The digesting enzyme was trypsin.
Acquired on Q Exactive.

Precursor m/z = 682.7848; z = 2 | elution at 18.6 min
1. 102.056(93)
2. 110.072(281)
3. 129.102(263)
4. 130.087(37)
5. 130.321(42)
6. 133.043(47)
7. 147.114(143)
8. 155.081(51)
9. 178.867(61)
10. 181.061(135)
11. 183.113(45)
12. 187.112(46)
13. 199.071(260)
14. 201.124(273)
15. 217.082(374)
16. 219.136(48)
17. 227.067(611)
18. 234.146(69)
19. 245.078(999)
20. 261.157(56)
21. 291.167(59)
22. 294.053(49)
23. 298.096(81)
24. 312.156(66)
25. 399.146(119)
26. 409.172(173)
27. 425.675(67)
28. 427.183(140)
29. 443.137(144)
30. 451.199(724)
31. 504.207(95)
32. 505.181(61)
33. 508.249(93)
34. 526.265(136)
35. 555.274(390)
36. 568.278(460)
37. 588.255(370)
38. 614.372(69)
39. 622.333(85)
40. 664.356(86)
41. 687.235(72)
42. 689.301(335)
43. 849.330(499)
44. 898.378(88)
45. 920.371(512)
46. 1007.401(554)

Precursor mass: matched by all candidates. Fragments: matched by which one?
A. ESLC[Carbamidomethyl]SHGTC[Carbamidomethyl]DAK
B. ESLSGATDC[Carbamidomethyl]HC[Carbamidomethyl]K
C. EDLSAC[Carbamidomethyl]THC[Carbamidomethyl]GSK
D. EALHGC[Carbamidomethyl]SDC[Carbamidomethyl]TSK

C
Matches among the b and y ions: 2 for A, 2 for B, 11 for C and 3 for D.

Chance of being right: 99%
Annotation: a(1)+ at 102.06 | Imm-H at 110.07 | y(1)-H2O+ at 129.10 | y(1)-NH3+ at 130.09 | Imm-C(cam) at 133.04 | y(1)+ at 147.11 | int. LS-H2O at 183.11 | int. LS at 201.12 | a(2)+ at 217.08 | b(2)-H2O+ at 227.07 | y(2)+ at 234.15 | b(2)+ at 245.08 | y(3)+ at 291.17 | int. HC[Carbamidomethyl] at 298.10 | int. C[Carbamidomethyl]TH at 399.15 | b(4)-H2O+ at 427.18 | y(4)+ at 451.20 | y(9)++ at 504.21 | y(5)+ at 588.26 | y(6)+ at 689.30 | y(7)+ at 849.33 | y(8)+ at 920.37 | y(9)+ at 1007.40